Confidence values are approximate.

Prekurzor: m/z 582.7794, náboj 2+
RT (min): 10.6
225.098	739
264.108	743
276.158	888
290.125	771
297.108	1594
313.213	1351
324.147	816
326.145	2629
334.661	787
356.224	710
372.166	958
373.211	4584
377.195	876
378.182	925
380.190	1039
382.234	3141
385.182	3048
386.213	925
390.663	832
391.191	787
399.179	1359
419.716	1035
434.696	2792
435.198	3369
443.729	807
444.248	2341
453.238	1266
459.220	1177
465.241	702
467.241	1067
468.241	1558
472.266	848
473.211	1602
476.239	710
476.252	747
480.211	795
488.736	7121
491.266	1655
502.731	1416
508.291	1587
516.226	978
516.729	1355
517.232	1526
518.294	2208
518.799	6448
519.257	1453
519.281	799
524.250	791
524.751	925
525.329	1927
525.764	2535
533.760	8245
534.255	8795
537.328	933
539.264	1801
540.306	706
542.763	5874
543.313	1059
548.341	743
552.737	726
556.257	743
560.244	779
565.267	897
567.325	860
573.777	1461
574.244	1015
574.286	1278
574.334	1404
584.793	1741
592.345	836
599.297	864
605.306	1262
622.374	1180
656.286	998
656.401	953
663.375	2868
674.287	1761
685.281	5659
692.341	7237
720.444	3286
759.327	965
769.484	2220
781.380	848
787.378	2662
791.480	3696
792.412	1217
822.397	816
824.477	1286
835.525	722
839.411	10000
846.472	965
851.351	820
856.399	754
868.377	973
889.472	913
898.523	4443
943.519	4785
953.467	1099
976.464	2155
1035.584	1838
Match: STHFSNLC[Carbamidomethyl]AK
Match probability: 0.99
Modifications: carbamidomethylation on C8
Molecular formula: C49H77N15O16S
Mass error: +4.2 ppm
Bond coverage: 7 of 9
Fragment ions: 326.145 is b3; 372.166 is int(HFS); 378.182 is y3; 385.182 is b7-H2O²⁺; 473.211 is b4; 488.736 is y8²⁺; 491.266 is y4; 539.264 is y9²⁺; 560.244 is b5; 573.777 is parent-H2O²⁺; 605.306 is y5; 656.286 is b6-H2O; 674.287 is b6; 692.341 is y6; 787.378 is b7; 822.397 is y7-NH3; 839.411 is y7; 976.464 is y8

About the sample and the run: organism=Adineta vaga. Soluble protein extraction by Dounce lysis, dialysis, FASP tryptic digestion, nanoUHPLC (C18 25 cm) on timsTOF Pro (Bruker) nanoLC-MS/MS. Experimental condition: material: whole animal soluble protein extract. Digest: trypsin. Note that the instrument was timsTOF Pro.